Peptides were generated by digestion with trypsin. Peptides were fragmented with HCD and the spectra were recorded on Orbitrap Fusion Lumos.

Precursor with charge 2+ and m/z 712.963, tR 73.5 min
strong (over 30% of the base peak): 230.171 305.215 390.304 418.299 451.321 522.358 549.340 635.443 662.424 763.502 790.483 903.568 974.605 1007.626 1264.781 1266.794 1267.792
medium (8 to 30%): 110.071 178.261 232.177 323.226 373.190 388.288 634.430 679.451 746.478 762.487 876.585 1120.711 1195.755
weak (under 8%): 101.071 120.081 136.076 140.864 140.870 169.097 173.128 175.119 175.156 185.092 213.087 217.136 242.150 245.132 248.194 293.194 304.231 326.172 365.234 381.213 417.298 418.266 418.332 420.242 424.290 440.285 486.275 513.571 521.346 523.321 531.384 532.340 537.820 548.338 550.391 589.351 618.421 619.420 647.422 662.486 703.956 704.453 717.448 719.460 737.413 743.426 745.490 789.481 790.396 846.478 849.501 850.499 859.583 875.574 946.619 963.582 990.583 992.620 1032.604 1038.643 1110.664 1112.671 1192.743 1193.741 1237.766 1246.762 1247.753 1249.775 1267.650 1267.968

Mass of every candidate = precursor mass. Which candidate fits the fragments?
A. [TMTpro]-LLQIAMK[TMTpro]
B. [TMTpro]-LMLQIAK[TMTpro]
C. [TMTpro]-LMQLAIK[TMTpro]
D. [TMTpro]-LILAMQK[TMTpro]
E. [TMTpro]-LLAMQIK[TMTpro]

Choice B ([TMTpro]-LMLQIAK[TMTpro]). Matched fragment ions of the b and y series: 5 for A, 12 for B, 8 for C, 5 for D and 5 for E.

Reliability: 0.99
Ions assigned: y1+ (451.321), y2+ (522.358), y3+ (635.443), y4+ (763.502), y5+ (876.585), y6+ (1007.626), b1+ (418.299), b2+ (549.340), b3+ (662.424), b4+ (790.483), b5+ (903.568), b6+ (974.605), y3-NH3+ (618.421), y4-H2O+ (745.490), y4-NH3+ (746.478), a1+ (390.304), a2+ (521.346), a3+ (634.430), a4+ (762.487), a5+ (875.574), precursor-H2O++ (703.956), precursor-NH3++ (704.453), internal ML-CO (217.136), internal LQ (242.150), internal ML (245.132), internal MLQ (373.190), internal MLQI (486.275), immonium Q (101.071), whole tag (305.215)